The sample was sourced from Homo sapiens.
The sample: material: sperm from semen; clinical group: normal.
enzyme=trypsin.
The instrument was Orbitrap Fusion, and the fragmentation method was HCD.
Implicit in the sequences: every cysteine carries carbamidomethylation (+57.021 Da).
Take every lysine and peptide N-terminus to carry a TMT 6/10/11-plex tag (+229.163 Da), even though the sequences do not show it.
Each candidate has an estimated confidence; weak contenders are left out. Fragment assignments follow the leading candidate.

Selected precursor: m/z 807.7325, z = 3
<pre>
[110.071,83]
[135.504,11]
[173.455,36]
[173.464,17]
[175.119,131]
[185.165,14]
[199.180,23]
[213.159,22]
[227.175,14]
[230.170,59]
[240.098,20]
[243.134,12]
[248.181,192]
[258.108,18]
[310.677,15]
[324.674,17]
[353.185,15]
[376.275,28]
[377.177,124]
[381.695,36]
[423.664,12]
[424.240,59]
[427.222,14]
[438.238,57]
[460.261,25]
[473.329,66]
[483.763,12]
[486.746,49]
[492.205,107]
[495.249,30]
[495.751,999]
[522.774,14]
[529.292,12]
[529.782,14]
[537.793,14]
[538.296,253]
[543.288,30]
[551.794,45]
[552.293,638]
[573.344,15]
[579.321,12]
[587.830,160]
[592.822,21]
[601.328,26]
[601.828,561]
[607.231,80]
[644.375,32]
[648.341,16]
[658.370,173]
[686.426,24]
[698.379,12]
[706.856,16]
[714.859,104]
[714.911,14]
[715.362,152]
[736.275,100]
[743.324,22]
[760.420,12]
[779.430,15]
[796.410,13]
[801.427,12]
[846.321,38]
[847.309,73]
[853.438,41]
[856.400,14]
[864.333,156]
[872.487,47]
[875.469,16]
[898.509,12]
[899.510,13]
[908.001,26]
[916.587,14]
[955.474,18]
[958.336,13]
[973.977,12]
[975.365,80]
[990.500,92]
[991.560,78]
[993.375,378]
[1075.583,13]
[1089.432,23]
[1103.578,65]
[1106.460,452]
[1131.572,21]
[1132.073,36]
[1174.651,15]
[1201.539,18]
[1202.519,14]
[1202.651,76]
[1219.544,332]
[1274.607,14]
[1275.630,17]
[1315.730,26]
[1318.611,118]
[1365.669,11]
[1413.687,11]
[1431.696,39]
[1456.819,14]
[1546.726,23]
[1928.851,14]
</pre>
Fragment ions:
| m/z | ion |
|---|---|
| 175.119 | y1 +R |
| 377.177 | y3 +SD |
| 492.205 | y4 +D |
| 607.231 | y5 +D |
| 736.275 | y6 +E |
| 864.333 | y7 +Q |
| 993.375 | y8 +E |
| 1106.460 | y9 +I |
| 1219.544 | y10 +I |
| 1318.611 | y11 +V |
| 1431.696 | y12 +I |
| 1546.726 | y13 +D |
| 648.341 | b4 |
| 324.674 | b4++ |
| 353.185 | b5++ +G |
| 381.695 | b6++ +G |
| 875.469 | b7 +L |
| 438.238 | b7++ |
| 990.500 | b8 +D |
| 495.751 | b8++ |
| 1103.578 | b9 +I |
| 552.293 | b9++ |
| 1202.651 | b10 +V |
| 601.828 | b10++ |
| 1315.730 | b11 +I |
| 658.370 | b11++ |
| 714.911 | b12++ +I |
| 779.430 | b13++ +E |
| 846.321 | y7-H2O |
| 847.309 | y7-NH3 |
| 423.664 | y7-H2O++ |
| 975.365 | y8-H2O |
| 1089.432 | y9-NH3 |
| 1201.539 | y10-H2O |
| 1202.519 | y10-NH3 |
| 1413.687 | y12-H2O |
| 486.746 | b8-H2O++ |
| 543.288 | b9-H2O++ |
| 592.822 | b10-H2O++ |
| 1075.583 | a9 |
| 1174.651 | a10 |
| 185.165 | internal-IV-CO |
| 199.180 | internal-II-CO |
| 213.159 | internal-IV |
| 227.175 | internal-II |
| 240.098 | internal-EQ-H2O |
| 243.134 | internal-IE |
| 258.108 | internal-EQ |
| 110.071 | Imm-H |
| 230.170 | intact tag |
What it could be:
* HGSHGGLDIVIIEQEDDSDR (confidence 0.99)
Formula: C98[13C]4H162N29[15N]O38
Calculated monoisotopic mass: 2420.1771 Da
Precursor mass error: -0.6 ppm
Bonds covered: 15 of 19
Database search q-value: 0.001